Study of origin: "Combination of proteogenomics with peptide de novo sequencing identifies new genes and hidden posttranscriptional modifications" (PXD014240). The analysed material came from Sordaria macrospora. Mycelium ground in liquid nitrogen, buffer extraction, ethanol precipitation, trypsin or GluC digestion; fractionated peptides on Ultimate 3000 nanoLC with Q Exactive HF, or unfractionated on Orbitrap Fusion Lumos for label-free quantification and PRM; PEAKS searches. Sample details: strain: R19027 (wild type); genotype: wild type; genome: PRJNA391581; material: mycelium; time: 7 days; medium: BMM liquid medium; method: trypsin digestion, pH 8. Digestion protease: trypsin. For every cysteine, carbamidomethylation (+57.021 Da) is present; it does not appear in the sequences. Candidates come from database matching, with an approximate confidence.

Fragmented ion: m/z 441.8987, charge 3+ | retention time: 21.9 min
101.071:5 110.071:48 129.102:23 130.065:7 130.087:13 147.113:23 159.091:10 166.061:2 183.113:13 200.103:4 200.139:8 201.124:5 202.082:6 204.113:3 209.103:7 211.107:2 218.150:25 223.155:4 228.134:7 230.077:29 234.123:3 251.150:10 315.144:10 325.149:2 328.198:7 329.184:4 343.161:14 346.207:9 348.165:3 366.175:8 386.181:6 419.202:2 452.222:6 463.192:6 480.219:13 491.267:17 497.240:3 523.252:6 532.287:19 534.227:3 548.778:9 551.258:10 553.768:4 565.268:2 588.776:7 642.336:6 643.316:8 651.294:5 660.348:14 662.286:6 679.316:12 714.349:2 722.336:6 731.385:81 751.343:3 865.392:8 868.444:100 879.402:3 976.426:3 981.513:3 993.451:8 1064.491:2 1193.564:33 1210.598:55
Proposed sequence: INDLHAQWQAK
ID confidence: almost certain
Modified residues: none
Chemical formula: C59H90N18O17
Intensity explained: 83%
Bonds covered: 10 of 10
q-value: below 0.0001
From protein: serine--tRNA ligase (SMACR_09365, A0A8S8ZKW8)
Location: 93-103
Organism: Sordaria macrospora
Matched peaks: 868.444: y7, 731.385: y6, 1210.598: y10, 110.071: immonium H, 1193.564: y10-17, 230.077: int(ND), 218.150: y2, 129.102: y1-18, 147.113: y1, 532.287: y4, 491.267: y8^2, 660.348: y5, 343.161: b3, 130.087: y1-17, 480.219: int(NDLH), 251.150: int(LH), 159.091: immonium W, 315.144: int(QW), 346.207: y3, 548.778: y9^2, 643.316: y5-17, 200.139: a2, 366.175: int(DLH), 328.198: y3-18, 209.103: int(HA), 228.134: b2, 202.082: int(ND-28), 386.181: int(AQW), 101.071: immonium Q, 201.124: y2-17, 200.103: int(AQ), 223.155: int(LH-28), 553.768: b9^2, 329.184: y3-17, 981.513: y8, 714.349: y6-17, 211.107: b2-17, 325.149: b3-18